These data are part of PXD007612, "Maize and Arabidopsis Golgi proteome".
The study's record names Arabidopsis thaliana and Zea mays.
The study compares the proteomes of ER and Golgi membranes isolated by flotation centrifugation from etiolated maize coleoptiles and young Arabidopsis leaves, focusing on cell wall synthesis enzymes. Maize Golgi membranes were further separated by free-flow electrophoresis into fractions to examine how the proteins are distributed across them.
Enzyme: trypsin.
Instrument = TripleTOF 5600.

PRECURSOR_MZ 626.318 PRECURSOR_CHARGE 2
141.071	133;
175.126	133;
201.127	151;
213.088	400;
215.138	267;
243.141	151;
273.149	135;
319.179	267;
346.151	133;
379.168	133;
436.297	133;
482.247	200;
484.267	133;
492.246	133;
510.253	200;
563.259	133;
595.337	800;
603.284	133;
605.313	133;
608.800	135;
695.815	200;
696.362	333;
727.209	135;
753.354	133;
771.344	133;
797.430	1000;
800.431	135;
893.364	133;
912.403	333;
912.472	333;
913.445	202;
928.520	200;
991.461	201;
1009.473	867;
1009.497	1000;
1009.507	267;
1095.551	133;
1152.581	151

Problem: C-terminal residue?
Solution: Arginine (R).

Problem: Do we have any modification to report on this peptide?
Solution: No.

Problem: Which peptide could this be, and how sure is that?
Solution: ELPDTTLYGSR
Chance of being right: 99%

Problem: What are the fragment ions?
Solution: y7 (797.430), y9 (1009.497), y5 (595.337), int PD (213.088), y6 (696.362), y8 (912.472), a2 (215.138), y3 (319.179), y4 (482.247), b2 (243.141), y1 (175.126)

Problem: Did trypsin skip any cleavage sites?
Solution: It has none.

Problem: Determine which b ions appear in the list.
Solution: b2.

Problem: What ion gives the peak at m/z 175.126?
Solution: Peak at m/z 175.126, assigned y1: the last residue (R), charge 1+.

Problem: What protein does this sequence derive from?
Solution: Lipoxygenase (Zm00014a_000190, A0A8J8Y849, Zea mays), residues 494 to 504; it is shared, with other genes numbering 4.